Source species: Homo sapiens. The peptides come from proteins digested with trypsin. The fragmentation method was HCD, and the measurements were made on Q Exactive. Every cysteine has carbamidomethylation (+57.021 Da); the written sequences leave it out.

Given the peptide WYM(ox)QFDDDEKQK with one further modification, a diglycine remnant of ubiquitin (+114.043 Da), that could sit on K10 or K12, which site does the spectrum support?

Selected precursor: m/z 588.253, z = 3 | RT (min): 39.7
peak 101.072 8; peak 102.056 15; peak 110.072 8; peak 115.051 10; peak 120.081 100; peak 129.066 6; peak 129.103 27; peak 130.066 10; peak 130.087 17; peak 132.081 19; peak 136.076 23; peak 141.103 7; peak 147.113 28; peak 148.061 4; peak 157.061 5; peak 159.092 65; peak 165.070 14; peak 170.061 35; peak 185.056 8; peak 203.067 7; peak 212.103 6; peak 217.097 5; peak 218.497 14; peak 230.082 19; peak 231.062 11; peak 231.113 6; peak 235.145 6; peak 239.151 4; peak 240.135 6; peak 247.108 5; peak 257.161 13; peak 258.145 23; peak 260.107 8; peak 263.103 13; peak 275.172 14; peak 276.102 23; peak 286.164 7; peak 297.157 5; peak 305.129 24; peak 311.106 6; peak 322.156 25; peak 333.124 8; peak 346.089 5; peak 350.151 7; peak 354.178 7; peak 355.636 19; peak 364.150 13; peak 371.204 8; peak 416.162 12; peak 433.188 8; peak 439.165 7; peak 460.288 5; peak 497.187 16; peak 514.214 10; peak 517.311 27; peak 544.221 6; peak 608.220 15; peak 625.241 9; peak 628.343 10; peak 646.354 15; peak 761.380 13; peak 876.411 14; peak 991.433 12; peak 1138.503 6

The answer is K10, corresponding to WYM(ox)QFDDDEK(gg)QK. There is a fit between y1 at 147.113 and y2 at 275.172 and K10, and none between y1 at 147.113 and y2 at 275.172 and K12.

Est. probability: 99%
Peak assignments: 120.081 -> immonium F; 159.092 -> immonium W; 147.113 -> y1; 129.103 -> y1-H2O; 517.311 -> y3; 322.156 -> a2; 136.076 -> immonium Y; 276.102 -> internal M(ox)Q; 258.145 -> y2-NH3; 130.087 -> y1-NH3; 497.187 -> b3; 646.354 -> y4; 102.056 -> immonium E; 608.220 -> b4-NH3; 275.172 -> y2; 876.411 -> y6; 257.161 -> y2-H2O; 761.380 -> y5; 263.103 -> internal FD; 991.433 -> y7; 231.062 -> internal DD; 628.343 -> y4-H2O; 625.241 -> b4; 433.188 -> b3-CH4SO; 101.072 -> immonium Q; 371.204 -> internal K(gg)Q; 350.151 -> b2; 439.165 -> internal YM(ox)Q; 203.067 -> internal DD-CO; 311.106 -> internal YM(ox); 1138.503 -> y8; 346.089 -> internal DDD